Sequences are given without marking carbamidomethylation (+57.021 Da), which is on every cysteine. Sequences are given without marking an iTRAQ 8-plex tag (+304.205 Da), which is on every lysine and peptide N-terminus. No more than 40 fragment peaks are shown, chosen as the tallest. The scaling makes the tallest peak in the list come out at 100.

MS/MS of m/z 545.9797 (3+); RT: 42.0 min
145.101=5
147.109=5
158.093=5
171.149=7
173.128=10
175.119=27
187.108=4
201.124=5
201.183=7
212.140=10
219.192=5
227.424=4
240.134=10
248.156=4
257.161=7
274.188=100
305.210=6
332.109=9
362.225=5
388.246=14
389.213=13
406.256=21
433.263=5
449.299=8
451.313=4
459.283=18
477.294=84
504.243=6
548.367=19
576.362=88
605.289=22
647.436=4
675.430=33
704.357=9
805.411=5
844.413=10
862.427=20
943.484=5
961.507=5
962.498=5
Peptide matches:
1) TAVVVGTVTDDVR | 99%
PTMs: only the fixed ones
Formula: C63[13C]7H122N19[15N]O24
Precursor error: +1.6 ppm
Matched intensity: 85%
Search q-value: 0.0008
Precursor neutral mass: 1634.917 Da
Residues whose order the peaks leave open: none
Matched peaks: 175.12 y1; 274.19 y2; 389.21 y3; 504.24 y4; 605.29 y5; 704.36 y6; 805.41 y7; 862.43 y8; 961.51 y9; 406.26 b1; 477.29 b2; 576.36 b3; 675.43 b4; 158.09 y1-NH3; 257.16 y2-NH3; 844.41 y8-H2O; 943.48 y9-H2O; 459.28 b2-H2O; 449.30 a2; 548.37 a3; 647.44 a4; 173.13 internal-TV-CO; 201.12 internal-TV; 332.11 internal-TDD; 305.21 tag ion

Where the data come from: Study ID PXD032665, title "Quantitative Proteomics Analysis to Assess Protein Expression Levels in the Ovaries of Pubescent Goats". The origin of the sample is Capra hircus. Experimental condition: strain: Anhui white goat; material: ovary; itraq mix: prepubertal and pubertal ovaries. Digestion: trypsin. The peptides were measured on Q Exactive HF.